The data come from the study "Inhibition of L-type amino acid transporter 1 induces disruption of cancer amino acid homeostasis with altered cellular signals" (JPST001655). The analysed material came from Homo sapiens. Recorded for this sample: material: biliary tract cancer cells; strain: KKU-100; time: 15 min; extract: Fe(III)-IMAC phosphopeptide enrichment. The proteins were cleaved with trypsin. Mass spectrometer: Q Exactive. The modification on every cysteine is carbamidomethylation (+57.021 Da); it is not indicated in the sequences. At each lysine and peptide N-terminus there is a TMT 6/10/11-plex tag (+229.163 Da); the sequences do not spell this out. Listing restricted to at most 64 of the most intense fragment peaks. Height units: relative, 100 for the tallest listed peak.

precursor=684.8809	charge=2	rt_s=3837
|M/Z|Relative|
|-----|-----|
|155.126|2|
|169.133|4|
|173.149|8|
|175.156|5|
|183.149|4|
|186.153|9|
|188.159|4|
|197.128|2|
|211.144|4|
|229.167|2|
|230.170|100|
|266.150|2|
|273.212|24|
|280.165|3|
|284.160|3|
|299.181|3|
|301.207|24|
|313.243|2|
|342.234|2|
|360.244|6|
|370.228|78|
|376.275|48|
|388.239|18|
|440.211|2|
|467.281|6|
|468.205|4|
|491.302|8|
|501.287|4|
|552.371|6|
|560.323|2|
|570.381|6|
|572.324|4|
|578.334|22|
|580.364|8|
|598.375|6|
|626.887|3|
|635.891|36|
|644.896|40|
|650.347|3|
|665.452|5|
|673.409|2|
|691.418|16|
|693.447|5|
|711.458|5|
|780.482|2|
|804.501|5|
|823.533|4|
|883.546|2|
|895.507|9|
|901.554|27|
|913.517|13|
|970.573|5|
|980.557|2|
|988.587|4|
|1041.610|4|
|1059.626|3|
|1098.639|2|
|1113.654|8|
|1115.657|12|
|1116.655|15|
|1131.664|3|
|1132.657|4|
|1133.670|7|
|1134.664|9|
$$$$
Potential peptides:
1) AS[+79.9663]PLLSDK: 99%
PTMs: phosphorylation on S2 | Source protein: Dedicator of cytokinesis protein 4 (DOCK4, Q8N1I0) | Species: Homo sapiens | Precursor neutral mass: 1367.747 Da
Fragment ions: 230.170 whole tag, 370.228 b_2-98, 376.275 y_1, 635.891 prec-98(2+), 901.554 y_6, 301.207 b_1, 273.212 a_1, 578.334 y_3, 691.418 y_4, 895.507 b_7-98, 491.302 y_2, 580.364 b_4-98, 467.281 b_3-98, 693.447 b_5-98, 804.501 y_5, 970.573 y_7-98, 211.144 internal-PL, 183.149 internal-PL-28, 468.205 b_2, 440.211 a_2, 780.482 b_6-98, 883.546 y_6-18, 560.323 y_3-18, 673.409 y_4-18